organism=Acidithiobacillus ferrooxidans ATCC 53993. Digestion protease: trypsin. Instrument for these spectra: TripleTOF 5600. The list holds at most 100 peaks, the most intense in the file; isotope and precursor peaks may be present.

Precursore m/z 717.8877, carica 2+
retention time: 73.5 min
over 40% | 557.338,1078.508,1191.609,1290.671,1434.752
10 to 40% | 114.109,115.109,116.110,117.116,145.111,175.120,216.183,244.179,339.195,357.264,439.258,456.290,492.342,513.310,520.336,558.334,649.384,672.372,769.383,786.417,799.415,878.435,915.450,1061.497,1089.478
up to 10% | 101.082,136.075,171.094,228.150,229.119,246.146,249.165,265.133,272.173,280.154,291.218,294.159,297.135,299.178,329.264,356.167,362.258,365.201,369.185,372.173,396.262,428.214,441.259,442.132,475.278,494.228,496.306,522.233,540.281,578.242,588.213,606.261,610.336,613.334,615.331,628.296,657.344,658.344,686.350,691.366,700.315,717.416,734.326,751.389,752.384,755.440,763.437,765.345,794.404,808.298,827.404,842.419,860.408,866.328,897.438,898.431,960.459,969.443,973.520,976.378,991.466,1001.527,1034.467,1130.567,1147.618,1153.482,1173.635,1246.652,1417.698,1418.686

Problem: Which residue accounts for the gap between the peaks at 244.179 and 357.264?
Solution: Observed difference: 113.085. Matching residue: leucine or isoleucine (L/I). Residue mass: 113.084.

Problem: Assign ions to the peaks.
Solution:
  1191.609 y_10
  557.338 y_5
  1078.508 y_9
  915.450 y_8
  244.179 b_1
  786.417 y_7
  114.109 reporter ion
  145.111 whole tag
  117.116 reporter ion
  216.183 a_1
  116.110 reporter ion
  357.264 b_2
  456.290 y_4
  878.435 b_6
  115.109 reporter ion
  769.383 y_7-NH3
  175.120 y_1
  520.336 b_3
  672.372 y_6
  1061.497 y_9-NH3
  898.431 y_8-NH3
  329.264 a_2
  136.075 immonium Y
  897.438 y_8-H2O

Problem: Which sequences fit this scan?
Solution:
- [iTRAQ4plex]-VLYENDTPLAR | very strong, 99%

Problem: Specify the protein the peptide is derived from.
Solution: MotA/TolQ/ExbB proton channel family protein (DN052_05815, A0A2W1KKZ7), residues 65 to 75.

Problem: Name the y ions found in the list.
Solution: y1, y4, y5, y6, y7, y8, y9 and y10.

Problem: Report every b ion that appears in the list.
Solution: b1, b2, b3 and b6.